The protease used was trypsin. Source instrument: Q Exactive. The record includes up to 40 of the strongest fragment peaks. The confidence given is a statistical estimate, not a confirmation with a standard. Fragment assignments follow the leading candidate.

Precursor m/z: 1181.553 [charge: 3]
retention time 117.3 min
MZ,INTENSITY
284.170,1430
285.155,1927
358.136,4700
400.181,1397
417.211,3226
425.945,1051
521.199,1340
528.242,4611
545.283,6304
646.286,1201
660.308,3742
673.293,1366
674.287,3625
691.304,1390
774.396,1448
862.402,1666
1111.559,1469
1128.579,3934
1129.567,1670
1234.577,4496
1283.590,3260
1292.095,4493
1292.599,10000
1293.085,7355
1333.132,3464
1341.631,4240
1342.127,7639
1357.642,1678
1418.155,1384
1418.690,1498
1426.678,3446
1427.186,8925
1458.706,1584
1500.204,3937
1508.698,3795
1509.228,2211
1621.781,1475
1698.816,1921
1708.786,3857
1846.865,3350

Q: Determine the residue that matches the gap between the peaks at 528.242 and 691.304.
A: A gap of 163.062 fits tyrosine (Y), residue mass 163.063.

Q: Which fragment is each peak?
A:
284.170: y2
285.155: b3
358.136: int NDQ
400.181: b4
521.199: int NDQY
528.242: b5
545.283: y4
660.308: y5
673.293: b6-H2O
691.304: b6
1111.559: y9-NH3
1128.579: y9
1234.577: y21++
1283.590: y22-NH3++
1292.095: y22++
1292.599: y22++ iso1
1333.132: y23-NH3++
1341.631: y23++
1342.127: y23++ iso1
1357.642: y11
1418.155: y25-NH3++
1426.678: y25++
1427.186: y25++ iso1
1458.706: y12
1708.786: y14

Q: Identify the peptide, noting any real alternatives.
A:
* AVNDQYGIVN[Deamidated]GHVETVHSYTNDQNLIDNFHK (98%)